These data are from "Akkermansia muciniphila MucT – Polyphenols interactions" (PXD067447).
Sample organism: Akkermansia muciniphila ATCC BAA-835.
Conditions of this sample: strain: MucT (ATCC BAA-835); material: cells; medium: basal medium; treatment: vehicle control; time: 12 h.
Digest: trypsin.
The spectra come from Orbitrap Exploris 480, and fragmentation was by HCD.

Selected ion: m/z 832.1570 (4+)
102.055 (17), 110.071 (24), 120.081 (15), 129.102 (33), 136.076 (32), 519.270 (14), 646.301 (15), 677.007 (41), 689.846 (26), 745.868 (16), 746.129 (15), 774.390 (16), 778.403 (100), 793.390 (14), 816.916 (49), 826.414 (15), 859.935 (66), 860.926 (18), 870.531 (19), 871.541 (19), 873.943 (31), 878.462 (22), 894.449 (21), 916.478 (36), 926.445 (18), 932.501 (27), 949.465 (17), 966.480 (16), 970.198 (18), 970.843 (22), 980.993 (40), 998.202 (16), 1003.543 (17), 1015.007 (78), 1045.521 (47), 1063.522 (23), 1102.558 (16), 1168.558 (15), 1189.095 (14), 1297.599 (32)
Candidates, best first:
1) TMLHYFGVSSLEEIYPKLQDREGPSWSR (probable)
Mods: none | Calculated monoisotopic mass: 3324.6237 Da | Error: -7.5 ppm | Cleavages seen: 8 of 27 | Species: Akkermansia muciniphila | Order not shown by the fragments: T1-L3, H4-Y5, F6-V8, S9-L11, P16-R28
Ions assigned: E immonium 102.055, H immonium 110.071, F immonium 120.081, Y immonium 136.076, y13^3 519.270, b5 646.301, y25^4 745.868, y13^2 778.403, y14^2 859.935, y15^2 916.478, b8 949.465, y16^2 980.993, y17^2 1045.521, y20^2 1189.095